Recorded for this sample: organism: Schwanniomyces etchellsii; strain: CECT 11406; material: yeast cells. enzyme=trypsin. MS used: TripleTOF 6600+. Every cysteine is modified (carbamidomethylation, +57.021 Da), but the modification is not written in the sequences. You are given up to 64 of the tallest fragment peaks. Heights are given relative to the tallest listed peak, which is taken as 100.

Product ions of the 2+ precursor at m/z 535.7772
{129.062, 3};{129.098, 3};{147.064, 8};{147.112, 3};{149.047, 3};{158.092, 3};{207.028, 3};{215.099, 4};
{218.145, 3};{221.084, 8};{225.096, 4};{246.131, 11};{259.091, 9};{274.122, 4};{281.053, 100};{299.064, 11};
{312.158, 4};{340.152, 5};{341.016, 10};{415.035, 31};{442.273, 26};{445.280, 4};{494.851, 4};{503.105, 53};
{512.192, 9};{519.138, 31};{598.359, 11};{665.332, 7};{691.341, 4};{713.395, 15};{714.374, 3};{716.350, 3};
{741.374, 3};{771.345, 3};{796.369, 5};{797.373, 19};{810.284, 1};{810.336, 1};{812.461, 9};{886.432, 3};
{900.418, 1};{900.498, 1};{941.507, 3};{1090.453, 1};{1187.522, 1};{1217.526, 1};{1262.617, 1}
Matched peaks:
- 442.273: y4
- 713.395: y7
- 598.359: y6
- 259.091: b2
- 812.461: y8
- 512.192: b5-H2O
- 340.152: b3-H2O
- 158.092: y1-NH3
- 941.507: y9
Putative peptide: EEVDGVGPIR
Match confidence: high
Modifications: none
Formula: C45H75N13O17
Share of listed intensity explained: 20%
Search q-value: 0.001
Order taken from the database: G5-V6, G7-R10